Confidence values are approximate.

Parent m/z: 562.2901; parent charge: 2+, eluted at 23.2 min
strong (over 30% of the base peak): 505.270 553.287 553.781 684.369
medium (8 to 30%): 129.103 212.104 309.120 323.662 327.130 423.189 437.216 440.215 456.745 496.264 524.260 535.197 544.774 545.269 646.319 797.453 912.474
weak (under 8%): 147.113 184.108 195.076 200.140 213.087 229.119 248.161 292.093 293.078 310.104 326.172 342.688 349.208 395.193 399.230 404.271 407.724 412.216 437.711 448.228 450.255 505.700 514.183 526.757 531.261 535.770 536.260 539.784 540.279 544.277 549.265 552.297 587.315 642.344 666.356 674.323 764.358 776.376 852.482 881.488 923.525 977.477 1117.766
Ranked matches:
1. NPDLPHTTTK - 99%
Modified residues: none | Chemical formula: C48H78N14O17 | Theoretical neutral mass: 1122.5669 Da | Precursor error: -1.1 ppm | Intensity explained: 77% | Bonds covered: 9 of 9 | From protein: Protein kinase C and casein kinase substrate in neurons protein 1 (PACSIN1, Q9BY11) | Protein positions: 306-315 | Organism: Homo sapiens | Neutral mass: 1122.566 Da
Peaks accounted for:
129.103 y1-H2O
147.113 y1
184.108 a2
195.076 b2-NH3
212.104 b2
213.087 internal-PD
229.119 internal-DL
248.161 y2
309.120 b3-H2O
310.104 b3-NH3
326.172 internal-PDL
327.130 b3
342.688 y6++
349.208 y3
399.230 y7++
412.216 a4
423.189 b4-NH3
437.216 internal-PHTT
440.215 b4
448.228 y8-NH3++
450.255 y4
456.745 y8++
496.264 y9-H2O++
505.270 y9++
553.287 precursor-H2O++
553.781 precursor-NH3++
587.315 y5
666.356 y6-H2O
674.323 b6
684.369 y6
797.453 y7
912.474 y8
977.477 b9

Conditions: Sample source (organism): Homo sapiens. Acquired with HCD fragmentation.